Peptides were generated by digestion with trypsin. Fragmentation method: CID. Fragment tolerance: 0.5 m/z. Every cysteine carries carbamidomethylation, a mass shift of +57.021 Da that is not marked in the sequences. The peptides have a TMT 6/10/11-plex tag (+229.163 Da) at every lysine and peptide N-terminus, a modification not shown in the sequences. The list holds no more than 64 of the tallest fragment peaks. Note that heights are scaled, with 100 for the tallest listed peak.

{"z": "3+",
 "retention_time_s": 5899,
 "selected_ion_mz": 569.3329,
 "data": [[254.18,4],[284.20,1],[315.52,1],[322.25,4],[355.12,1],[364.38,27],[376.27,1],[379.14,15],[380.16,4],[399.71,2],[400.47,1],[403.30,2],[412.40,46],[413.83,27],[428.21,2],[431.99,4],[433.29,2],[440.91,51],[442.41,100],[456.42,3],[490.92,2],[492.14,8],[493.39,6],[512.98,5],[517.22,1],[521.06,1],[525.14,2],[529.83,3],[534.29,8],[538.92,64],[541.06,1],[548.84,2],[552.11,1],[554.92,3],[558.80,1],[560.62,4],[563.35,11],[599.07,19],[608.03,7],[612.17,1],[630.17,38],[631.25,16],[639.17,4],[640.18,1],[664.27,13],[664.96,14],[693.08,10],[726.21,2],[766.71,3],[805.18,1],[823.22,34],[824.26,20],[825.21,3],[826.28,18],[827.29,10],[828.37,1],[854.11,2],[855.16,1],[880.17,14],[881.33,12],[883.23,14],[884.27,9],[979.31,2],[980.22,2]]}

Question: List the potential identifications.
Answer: LSSLPVGPSFLGFR (confidence 99%)

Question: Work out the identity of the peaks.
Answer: y3+ 379.14, y4+ 492.14, y5+ 639.17, y7+ 823.22, y7++ 412.40, y8+ 880.17, y8++ 440.91, y9+ 979.31, y10++ 538.92, b4+ 630.17, b6+ 826.28, b7+ 883.23, b7++ 442.41, b9++ 534.29, b11++ 664.27, b12++ 693.08, b13++ 766.71, b7-H2O++ 433.29, b9-H2O++ 525.14, precursor-H2O+++ 563.35, y3+ M+1 380.16, b4+ M+1 631.25, y5+ M+1 640.18, y7+ M+1 824.26, b6+ M+1 827.29, b7+ M+1 884.27